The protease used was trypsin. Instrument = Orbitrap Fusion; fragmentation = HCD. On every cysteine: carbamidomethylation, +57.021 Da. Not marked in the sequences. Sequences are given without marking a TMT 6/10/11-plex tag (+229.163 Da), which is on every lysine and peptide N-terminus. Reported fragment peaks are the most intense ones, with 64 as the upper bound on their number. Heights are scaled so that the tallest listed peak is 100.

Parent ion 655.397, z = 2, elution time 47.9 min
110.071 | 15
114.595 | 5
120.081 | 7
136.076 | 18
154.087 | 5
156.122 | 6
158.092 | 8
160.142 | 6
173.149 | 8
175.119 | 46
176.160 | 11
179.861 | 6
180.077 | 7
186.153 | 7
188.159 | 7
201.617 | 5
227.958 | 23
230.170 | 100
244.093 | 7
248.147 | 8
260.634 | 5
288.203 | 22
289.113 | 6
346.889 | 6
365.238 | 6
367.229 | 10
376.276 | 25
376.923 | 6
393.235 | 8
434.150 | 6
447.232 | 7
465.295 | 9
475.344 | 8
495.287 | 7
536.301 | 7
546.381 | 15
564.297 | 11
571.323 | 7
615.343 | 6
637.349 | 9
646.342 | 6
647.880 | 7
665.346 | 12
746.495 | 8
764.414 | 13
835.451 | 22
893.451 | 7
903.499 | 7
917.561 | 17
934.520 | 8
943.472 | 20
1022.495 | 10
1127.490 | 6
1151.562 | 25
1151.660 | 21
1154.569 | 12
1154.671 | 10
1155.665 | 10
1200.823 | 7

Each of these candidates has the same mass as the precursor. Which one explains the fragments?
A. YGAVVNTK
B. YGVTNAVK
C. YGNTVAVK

Answer: C, YGNTVAVK.

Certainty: 0.99
Fragment ions: tag ion (230.170) | y1 (376.276) | b6 (835.451) | immonium Y (136.076) | y7 (917.561) | y3 (546.381) | b5 (764.414) | b4 (665.346) | b3 (564.297) | a4 (637.349) | b7 (934.520) | y2 (475.344) | b1 (393.235) | y5 (746.495) | a3 (536.301) | a1 (365.238)